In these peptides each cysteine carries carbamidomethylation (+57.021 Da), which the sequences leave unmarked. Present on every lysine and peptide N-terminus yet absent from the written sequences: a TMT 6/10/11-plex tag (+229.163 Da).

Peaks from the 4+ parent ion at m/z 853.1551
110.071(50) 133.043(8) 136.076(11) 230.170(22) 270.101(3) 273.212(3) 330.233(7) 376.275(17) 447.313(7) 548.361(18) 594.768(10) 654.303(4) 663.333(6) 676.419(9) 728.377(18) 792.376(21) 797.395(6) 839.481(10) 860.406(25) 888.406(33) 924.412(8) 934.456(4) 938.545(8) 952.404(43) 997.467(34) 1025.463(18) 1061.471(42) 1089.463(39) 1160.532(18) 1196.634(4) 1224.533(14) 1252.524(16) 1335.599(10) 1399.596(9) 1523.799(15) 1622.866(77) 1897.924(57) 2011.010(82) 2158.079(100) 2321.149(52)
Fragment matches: {"imm H": 110.071, "imm C(cam)": 133.043, "imm Y": 136.076, "cleaved tag": 230.170, "a1": 330.233, "y1": 376.275, "y2": 447.313, "y3": 548.361, "b4": 663.333, "y4": 676.419, "b5-CH4SO": 728.377, "b5": 792.376, "y5": 839.481, "b6-CH4SO": 888.406, "a6": 924.412, "y6": 938.545, "b6": 952.404, "b7-CH4SO": 1025.463, "a7": 1061.471, "b7": 1089.463, "y8": 1196.634, "a8": 1224.533, "b8": 1252.524, "b9-CH4SO": 1335.599, "b9": 1399.596, "y11": 1523.799, "y12": 1622.866, "y14": 1897.924, "y15": 2011.010, "y16": 2158.079, "y17": 2321.149}
Assignment: QM[Oxidation]GTECHYFICDVGNREEVYQTAK
Confidence: high, 99%
Close rivals: none close
PTMs: oxidation on M2 | Elemental formula: C140[13C]8H227N37[15N]2O47S3 | Order taken from the database: Q1-T4, C11-D12, G14-R16

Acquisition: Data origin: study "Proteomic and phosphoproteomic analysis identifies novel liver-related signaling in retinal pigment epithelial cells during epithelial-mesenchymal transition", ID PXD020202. Organism of origin: Homo sapiens. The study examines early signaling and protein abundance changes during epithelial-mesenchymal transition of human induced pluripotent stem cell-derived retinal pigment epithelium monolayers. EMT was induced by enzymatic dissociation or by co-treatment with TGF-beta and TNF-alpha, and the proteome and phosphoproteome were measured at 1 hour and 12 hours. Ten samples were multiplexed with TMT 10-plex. Experimental condition: strain: hiPSC-derived retinal pigment epithelium (from IMR-90 fibroblast iPSCs); material: cells. Cleaved with trypsin. Instrument = Q Exactive. The software merged each recognised isotope cluster into one peak at charge 1.